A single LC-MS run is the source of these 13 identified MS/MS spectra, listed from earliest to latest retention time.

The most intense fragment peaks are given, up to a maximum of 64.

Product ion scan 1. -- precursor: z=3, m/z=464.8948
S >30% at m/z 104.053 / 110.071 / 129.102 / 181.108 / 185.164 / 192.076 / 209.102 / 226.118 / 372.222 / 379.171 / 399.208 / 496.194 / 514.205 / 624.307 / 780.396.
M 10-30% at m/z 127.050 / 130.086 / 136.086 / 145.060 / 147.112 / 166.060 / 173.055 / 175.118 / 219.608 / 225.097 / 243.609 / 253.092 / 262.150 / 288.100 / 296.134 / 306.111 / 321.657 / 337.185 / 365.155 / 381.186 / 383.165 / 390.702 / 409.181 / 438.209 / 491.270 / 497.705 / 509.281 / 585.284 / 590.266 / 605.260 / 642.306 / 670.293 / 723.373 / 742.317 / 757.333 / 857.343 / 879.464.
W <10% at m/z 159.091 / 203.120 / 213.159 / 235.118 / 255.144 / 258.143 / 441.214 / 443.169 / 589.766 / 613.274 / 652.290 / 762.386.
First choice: AHSSMVGVDHPQK (0.99)
Mods: none
Precursor error: +0.7 ppm
Assignments:
- y(1), 147.112
- y(3), 372.222
- y(4), 509.281
- y(4)^2, 255.144
- y(5), 624.307
- y(6), 723.373
- y(7), 780.396
- y(7)^2, 390.702
- y(8), 879.464
- y(12)^3, 441.214
- b(2), 209.102
- b(3), 296.134
- b(4), 383.165
- b(5), 514.205
- b(6), 613.274
- b(7), 670.293
- y(1)-H2O, 129.102
- y(1)-NH3, 130.086
- y(2)-NH3, 258.143
- y(4)-H2O, 491.270
- y(7)-H2O, 762.386
- b(4)-H2O, 365.155
- b(5)-H2O, 496.194
- b(7)-H2O, 652.290
- a(2), 181.108
- internal-HS, 225.097
- internal-PQ, 226.118
- internal-HP, 235.118
- internal-DH, 253.092
- internal-SSM-H2O, 288.100
- internal-SSM, 306.111
- internal-GVDH, 409.181
- internal-HSSM, 443.169
- immonium M, 104.053
- immonium H, 110.071

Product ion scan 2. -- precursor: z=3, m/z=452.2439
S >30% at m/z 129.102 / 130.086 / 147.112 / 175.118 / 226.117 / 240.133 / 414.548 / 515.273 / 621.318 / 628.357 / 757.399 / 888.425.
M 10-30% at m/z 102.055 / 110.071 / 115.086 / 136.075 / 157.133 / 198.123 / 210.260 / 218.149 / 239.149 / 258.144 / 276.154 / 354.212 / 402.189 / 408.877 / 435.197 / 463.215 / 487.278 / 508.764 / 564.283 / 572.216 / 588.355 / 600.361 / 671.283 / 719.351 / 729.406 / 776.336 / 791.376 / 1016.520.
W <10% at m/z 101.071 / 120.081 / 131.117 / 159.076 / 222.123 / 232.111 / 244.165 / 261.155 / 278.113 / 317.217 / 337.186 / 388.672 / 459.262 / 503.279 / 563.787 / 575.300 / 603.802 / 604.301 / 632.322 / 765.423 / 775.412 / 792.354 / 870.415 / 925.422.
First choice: IPQKPSEEEVAK (0.99)
Mods: none
Precursor error: -3.0 ppm
Assignments:
- y(1), 147.112
- y(2), 218.149
- y(3), 317.217
- y(5), 575.300
- y(7), 791.376
- y(8), 888.425
- y(9), 1016.520
- y(9)^2, 508.764
- y(11)^2, 621.318
- y(11)^3, 414.548
- y(1)-H2O, 129.102
- y(1)-NH3, 130.086
- y(8)-H2O, 870.415
- y(10)-H2O^2, 563.787
- y(10)-NH3^2, 564.283
- internal-PQK, 354.212
- internal-PSEEE, 572.216
- internal-PSEEEV, 671.283
- immonium Q, 101.071
- immonium E, 102.055

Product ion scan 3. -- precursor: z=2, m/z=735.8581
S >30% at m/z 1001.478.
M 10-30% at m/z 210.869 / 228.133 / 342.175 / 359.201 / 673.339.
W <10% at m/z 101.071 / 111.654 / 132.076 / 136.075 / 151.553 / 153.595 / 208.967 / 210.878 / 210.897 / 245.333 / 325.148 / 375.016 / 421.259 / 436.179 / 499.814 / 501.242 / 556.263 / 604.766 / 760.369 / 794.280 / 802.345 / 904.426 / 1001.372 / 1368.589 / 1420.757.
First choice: LNNQPGSSPMQAAR (0.90)
Mods: none
Precursor error: -1.9 ppm
Assignments:
- y(6), 673.339
- y(7), 760.369
- y(9), 904.426
- y(10), 1001.478
- y(10)^2, 501.242
- b(2), 228.133
- b(3), 342.175
- y(11)-H2O^2, 556.263
- b(3)-NH3, 325.148
- immonium Q, 101.071

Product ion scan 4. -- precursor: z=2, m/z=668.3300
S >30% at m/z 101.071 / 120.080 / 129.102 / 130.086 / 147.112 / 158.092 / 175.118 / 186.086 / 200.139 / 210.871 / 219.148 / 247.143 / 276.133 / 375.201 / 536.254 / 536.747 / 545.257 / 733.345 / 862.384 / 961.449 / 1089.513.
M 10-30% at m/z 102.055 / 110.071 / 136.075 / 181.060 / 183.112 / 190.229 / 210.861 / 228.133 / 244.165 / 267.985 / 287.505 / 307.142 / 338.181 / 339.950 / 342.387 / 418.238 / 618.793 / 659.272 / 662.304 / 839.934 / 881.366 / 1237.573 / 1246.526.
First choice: VFQVEAEDKDR (0.99)
Mods: none
Precursor error: -0.9 ppm
Assignments:
- y(1), 175.118
- y(3), 418.238
- y(5), 662.304
- y(6), 733.345
- y(7), 862.384
- y(8), 961.449
- y(9), 1089.513
- y(9)^2, 545.257
- y(10)^2, 618.793
- b(2), 247.143
- b(3), 375.201
- y(1)-NH3, 158.092
- y(9)-H2O^2, 536.254
- y(9)-NH3^2, 536.747
- a(2), 219.148
- internal-QV-CO, 200.139
- internal-QV, 228.133
- internal-FQ, 276.133
- immonium Q, 101.071
- immonium E, 102.055
- immonium F, 120.080

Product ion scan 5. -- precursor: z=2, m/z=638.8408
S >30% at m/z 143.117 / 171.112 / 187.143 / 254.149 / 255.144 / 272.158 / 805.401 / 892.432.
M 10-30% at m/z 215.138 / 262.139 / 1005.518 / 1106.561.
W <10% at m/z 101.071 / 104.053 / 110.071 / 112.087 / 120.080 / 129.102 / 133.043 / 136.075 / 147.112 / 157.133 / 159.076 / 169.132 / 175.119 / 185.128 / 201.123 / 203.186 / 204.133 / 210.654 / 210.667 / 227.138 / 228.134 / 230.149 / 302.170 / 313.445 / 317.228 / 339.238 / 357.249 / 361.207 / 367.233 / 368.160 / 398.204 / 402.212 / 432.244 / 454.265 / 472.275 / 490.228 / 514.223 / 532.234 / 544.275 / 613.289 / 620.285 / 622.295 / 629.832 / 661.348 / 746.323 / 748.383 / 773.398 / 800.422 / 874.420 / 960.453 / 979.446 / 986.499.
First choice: SAIISTMFAAHK (0.90)
Mods: none
Precursor error: +2.0 ppm
Assignments:
- y(1), 147.112
- y(7), 805.401
- y(8), 892.432
- y(9), 1005.518
- b(2), 159.076
- b(3), 272.158
- b(5), 472.275
- y(1)-H2O, 129.102
- y(8)-H2O, 874.420
- b(3)-H2O, 254.149
- b(4)-H2O, 367.233
- b(5)-H2O, 454.265
- precursor-H2O^2, 629.832
- internal-IST, 302.170
- immonium M, 104.053
- immonium H, 110.071
- immonium F, 120.080

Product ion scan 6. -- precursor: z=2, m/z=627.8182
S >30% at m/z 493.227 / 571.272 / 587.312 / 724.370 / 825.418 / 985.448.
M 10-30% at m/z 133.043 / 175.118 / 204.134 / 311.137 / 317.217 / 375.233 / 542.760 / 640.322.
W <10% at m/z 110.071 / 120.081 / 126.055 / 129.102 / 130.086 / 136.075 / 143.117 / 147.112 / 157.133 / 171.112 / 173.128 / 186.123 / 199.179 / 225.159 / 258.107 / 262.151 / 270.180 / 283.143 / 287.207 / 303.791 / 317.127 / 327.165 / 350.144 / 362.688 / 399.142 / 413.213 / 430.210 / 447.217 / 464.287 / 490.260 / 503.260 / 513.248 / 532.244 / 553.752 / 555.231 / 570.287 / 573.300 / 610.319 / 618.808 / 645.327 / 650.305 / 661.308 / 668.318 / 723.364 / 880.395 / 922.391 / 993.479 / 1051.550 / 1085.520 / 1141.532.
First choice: LGVC(+57.02)THPDLSR (0.99)
Mods: carbamidomethylation on C4
Precursor error: +2.5 ppm
Assignments:
- y(1), 175.118
- y(2), 262.151
- y(3), 375.233
- y(4), 490.260
- y(5), 587.312
- y(6), 724.370
- y(6)^2, 362.688
- y(7), 825.418
- y(7)^2, 413.213
- y(8), 985.448
- y(8)^2, 493.227
- y(9)^2, 542.760
- y(10), 1141.532
- y(10)^2, 571.272
- b(2), 171.112
- b(3), 270.180
- b(4), 430.210
- b(6), 668.318
- b(8), 880.395
- b(9), 993.479
- y(5)-NH3, 570.287
- b(5)-H2O, 513.248
- b(6)-H2O, 650.305
- a(2), 143.117
- a(6), 640.322
- precursor-H2O^2, 618.808
- internal-GVC(+57.02), 317.127
- internal-HPD, 350.144
- internal-C(+57.02)TH, 399.142
- immonium H, 110.071
- immonium C(cam), 133.043

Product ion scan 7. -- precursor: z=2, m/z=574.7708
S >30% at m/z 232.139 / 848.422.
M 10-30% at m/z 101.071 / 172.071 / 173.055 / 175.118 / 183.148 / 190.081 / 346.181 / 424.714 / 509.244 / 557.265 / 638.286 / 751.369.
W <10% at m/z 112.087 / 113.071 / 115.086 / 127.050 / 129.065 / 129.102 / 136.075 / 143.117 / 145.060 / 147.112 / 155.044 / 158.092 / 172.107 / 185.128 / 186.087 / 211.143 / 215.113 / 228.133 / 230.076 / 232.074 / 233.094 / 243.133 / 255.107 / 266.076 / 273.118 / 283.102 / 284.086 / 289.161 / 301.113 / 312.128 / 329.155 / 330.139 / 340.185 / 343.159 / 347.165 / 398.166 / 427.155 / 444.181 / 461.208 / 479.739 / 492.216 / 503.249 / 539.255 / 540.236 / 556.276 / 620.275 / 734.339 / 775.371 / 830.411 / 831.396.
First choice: DGQPLEYGGGR (0.99)
Mods: none
Precursor error: +1.1 ppm
Assignments:
- y(1), 175.118
- y(2), 232.139
- y(3), 289.161
- y(4), 346.181
- y(5), 509.244
- y(6), 638.286
- y(7), 751.369
- y(8), 848.422
- y(8)^2, 424.714
- b(2), 173.055
- b(3), 301.113
- b(4), 398.166
- y(1)-NH3, 158.092
- y(2)-NH3, 215.113
- y(4)-NH3, 329.155
- y(5)-NH3, 492.216
- y(6)-H2O, 620.275
- y(7)-NH3, 734.339
- y(8)-H2O, 830.411
- y(8)-NH3, 831.396
- y(9)-H2O^2, 479.739
- b(2)-H2O, 155.044
- b(3)-H2O, 283.102
- b(3)-NH3, 284.086
- a(2), 145.060
- a(3), 273.118
- internal-GGG, 172.071
- internal-PL-CO, 183.148
- internal-GQ, 186.087
- internal-PL, 211.143
- internal-LE, 243.133
- internal-PLE, 340.185
- internal-PLEY, 503.249
- immonium Q, 101.071
- immonium R-NH3, 112.087
- immonium Y, 136.075

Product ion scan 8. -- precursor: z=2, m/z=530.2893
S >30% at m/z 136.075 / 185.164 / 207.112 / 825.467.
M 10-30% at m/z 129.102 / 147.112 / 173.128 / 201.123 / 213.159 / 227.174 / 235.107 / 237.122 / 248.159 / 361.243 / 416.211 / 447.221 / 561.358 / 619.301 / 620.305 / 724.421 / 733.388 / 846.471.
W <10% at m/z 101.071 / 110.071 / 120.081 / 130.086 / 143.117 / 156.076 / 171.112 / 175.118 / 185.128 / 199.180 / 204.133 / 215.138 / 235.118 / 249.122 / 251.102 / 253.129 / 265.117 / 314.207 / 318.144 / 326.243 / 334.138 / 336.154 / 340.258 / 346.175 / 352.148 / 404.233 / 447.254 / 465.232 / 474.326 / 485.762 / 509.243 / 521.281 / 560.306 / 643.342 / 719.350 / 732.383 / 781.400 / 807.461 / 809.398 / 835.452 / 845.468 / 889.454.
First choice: AYTYSILTK (0.99)
Mods: none
Precursor error: -0.7 ppm
Assignments:
- y(1), 147.112
- y(2), 248.159
- y(3), 361.243
- y(4), 474.326
- y(5), 561.358
- y(6), 724.421
- y(7), 825.467
- b(2), 235.107
- b(3), 336.154
- y(1)-H2O, 129.102
- y(1)-NH3, 130.086
- y(7)-H2O, 807.461
- y(7)-H2O^2, 404.233
- y(8)-H2O^2, 485.762
- b(3)-H2O, 318.144
- a(2), 207.112
- precursor-H2O^2, 521.281
- internal-SI-CO, 173.128
- internal-IL-CO, 199.180
- internal-SI, 201.123
- internal-LT, 215.138
- internal-IL, 227.174
- internal-YT-CO, 237.122
- internal-YS, 251.102
- internal-YT, 265.117
- internal-SIL, 314.207
- internal-TYS-H2O, 334.138
- internal-TYS, 352.148
- internal-TYSI, 465.232
- immonium Y, 136.075

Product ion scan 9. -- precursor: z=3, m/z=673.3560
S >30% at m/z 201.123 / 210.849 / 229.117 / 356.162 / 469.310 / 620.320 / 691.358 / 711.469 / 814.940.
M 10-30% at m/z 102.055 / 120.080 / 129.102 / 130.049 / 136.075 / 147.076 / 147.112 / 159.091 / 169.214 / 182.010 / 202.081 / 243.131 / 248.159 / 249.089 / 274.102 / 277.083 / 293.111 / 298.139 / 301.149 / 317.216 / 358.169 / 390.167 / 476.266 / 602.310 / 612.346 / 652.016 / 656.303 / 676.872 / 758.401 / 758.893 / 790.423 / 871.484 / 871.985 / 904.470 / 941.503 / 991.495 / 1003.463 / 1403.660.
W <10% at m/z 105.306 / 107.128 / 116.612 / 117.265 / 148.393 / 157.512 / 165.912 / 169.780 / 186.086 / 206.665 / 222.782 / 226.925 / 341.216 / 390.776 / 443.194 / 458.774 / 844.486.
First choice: M(+15.99)ELLYEGPKDDPIALGIK (0.90)
Mods: oxidation on M1
Precursor error: +1.0 ppm
Assignments:
- y(1), 147.112
- y(3), 317.216
- y(7), 711.469
- y(12)^2, 612.346
- y(13)^2, 676.872
- y(14)^2, 758.401
- y(15)^2, 814.940
- y(16)^2, 871.484
- b(2), 277.083
- b(3), 390.167
- y(1)-H2O, 129.102
- b(5)-CH4SO, 602.310
- a(2), 249.089
- precursor-CH4SO^3, 652.016
- immonium E, 102.055
- immonium Y, 136.075
- y(16)^2+i, 871.985

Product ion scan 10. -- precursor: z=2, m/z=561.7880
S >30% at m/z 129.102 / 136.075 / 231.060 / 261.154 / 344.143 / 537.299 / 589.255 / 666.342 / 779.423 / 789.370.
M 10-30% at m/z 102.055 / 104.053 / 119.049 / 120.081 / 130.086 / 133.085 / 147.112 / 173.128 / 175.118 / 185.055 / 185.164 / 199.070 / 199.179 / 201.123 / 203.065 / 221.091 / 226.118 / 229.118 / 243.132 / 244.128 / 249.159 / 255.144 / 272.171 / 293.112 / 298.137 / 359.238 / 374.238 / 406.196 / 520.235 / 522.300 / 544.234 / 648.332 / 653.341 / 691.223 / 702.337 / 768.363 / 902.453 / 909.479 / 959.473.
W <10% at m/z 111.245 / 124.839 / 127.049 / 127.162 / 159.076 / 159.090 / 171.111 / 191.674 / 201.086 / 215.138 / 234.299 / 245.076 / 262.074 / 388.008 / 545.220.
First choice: DDLLEYINK (0.99)
Mods: none
Precursor error: +0.9 ppm
Assignments:
- y(1), 147.112
- y(2), 261.154
- y(3), 374.238
- y(4), 537.299
- y(5), 666.342
- y(6), 779.423
- b(2), 231.060
- b(3), 344.143
- y(1)-H2O, 129.102
- y(1)-NH3, 130.086
- y(2)-NH3, 244.128
- y(5)-H2O, 648.332
- a(2), 203.065
- internal-LEY, 406.196
- internal-EYIN, 520.235
- immonium E, 102.055
- immonium Y, 136.075

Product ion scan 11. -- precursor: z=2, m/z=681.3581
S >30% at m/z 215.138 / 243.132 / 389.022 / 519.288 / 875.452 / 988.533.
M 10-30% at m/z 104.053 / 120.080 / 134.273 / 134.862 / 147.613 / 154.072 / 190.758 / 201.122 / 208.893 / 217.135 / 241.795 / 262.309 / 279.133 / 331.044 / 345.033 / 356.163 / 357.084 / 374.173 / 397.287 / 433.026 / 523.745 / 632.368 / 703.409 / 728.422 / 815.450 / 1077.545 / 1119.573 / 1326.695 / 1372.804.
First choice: ELMLGDALSAVSR (0.99)
Mods: none
Precursor error: -0.3 ppm
Assignments:
- y(5), 519.288
- y(6), 632.368
- y(7), 703.409
- y(9), 875.452
- y(10), 988.533
- y(11), 1119.573
- b(2), 243.132
- b(3), 374.173
- b(3)-H2O, 356.163
- a(2), 215.138
- internal-LS, 201.122
- immonium M, 104.053

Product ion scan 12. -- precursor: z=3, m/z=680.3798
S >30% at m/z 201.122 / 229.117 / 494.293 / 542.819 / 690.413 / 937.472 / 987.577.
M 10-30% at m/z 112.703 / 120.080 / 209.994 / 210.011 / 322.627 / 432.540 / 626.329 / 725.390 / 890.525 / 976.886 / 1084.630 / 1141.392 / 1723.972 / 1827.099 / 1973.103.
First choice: VEFIHVTEPPSLPVFSLK (0.90)
Mods: none
Precursor error: +1.8 ppm
Assignments:
- y(4), 494.293
- y(6), 690.413
- y(8), 890.525
- y(9), 987.577
- y(10), 1084.630
- y(10)^2, 542.819
- b(2), 229.117
- b(5), 626.329
- b(6), 725.390
- b(8)-H2O, 937.472
- a(2), 201.122
- immonium F, 120.080

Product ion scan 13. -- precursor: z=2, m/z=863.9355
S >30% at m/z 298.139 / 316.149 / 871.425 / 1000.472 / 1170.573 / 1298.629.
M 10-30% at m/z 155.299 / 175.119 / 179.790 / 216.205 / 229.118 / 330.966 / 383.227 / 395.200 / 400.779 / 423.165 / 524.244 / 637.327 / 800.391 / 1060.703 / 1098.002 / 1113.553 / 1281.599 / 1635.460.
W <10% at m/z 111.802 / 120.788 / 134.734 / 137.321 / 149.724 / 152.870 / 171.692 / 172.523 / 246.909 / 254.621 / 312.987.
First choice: LDSLQGIEAYLEYGR (0.99)
Mods: none
Precursor error: -0.5 ppm
Assignments:
- y(1), 175.119
- y(3), 395.200
- y(4), 524.244
- y(5), 637.327
- y(6), 800.391
- y(7), 871.425
- y(8), 1000.472
- y(9), 1113.553
- y(10), 1170.573
- y(11), 1298.629
- b(2), 229.118
- b(3), 316.149
- y(11)-NH3, 1281.599
- b(3)-H2O, 298.139

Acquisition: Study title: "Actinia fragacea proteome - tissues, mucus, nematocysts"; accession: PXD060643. Organism of origin: Actinia fragacea. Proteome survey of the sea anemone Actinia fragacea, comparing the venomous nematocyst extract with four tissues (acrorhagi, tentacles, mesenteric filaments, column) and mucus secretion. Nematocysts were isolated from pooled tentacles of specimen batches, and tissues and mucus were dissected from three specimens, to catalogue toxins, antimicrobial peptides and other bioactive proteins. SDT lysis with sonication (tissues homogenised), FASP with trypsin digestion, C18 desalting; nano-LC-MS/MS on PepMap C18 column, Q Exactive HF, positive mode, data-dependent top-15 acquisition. Digest: trypsin. The instrument was Q Exactive HF.